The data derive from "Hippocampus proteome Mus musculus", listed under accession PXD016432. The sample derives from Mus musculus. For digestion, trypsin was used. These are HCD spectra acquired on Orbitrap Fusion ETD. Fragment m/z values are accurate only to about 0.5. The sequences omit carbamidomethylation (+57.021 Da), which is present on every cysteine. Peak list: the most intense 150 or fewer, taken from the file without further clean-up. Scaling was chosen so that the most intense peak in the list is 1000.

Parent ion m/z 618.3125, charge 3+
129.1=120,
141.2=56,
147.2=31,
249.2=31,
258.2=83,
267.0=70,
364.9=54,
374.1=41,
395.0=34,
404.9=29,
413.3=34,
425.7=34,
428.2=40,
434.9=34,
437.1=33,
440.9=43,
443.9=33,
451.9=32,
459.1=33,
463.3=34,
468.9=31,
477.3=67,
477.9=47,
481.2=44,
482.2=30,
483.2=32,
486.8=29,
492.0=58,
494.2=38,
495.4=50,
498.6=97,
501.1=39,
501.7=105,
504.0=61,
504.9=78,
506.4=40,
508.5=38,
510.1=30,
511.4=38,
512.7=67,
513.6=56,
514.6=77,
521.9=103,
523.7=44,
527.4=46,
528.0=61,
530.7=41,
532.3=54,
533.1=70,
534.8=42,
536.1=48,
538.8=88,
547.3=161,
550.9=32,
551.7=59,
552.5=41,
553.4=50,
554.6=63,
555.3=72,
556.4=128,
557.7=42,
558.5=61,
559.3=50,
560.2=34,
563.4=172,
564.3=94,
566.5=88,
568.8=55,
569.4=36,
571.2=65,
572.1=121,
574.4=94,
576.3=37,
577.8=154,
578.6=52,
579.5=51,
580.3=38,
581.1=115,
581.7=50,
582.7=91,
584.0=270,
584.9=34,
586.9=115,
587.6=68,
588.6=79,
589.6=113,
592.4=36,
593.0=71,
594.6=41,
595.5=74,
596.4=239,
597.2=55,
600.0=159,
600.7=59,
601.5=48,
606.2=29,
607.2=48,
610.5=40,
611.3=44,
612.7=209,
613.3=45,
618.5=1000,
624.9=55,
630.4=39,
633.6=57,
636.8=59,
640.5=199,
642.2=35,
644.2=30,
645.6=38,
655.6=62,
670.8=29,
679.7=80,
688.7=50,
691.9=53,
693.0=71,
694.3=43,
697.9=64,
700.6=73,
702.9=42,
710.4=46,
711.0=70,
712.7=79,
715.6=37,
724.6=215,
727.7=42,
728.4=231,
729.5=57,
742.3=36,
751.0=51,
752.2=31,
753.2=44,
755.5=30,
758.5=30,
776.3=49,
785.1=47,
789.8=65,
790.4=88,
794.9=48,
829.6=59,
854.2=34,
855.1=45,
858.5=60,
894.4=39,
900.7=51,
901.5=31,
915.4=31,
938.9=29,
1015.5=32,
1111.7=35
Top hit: HEARPHPQASPAPAMQK
Est. probability: 99%
Modifications: none; Formula: C79H125N27O23S; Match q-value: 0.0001; Protein's organism: Mus musculus; Precursor neutral mass: 1851.916 Da; Residues the ladder does not order: P5-H6, P7-A9, P11-A12, P13-A14, M15-Q16
Fragment ions: y1 +K 147.2, y5 574.4, y7 +PA 742.3, y8 +S 829.6, y11++ +PQA 563.4, y14++ +RPH 758.5, y16++ +EA 858.5, b2 +HE 267.0, b4 +AR 494.2, b6 +PH 728.4, b10++ 556.4, b12++ +PA 640.5, b14++ +PA 724.6, y1-H2O 129.1, b6 13C 729.5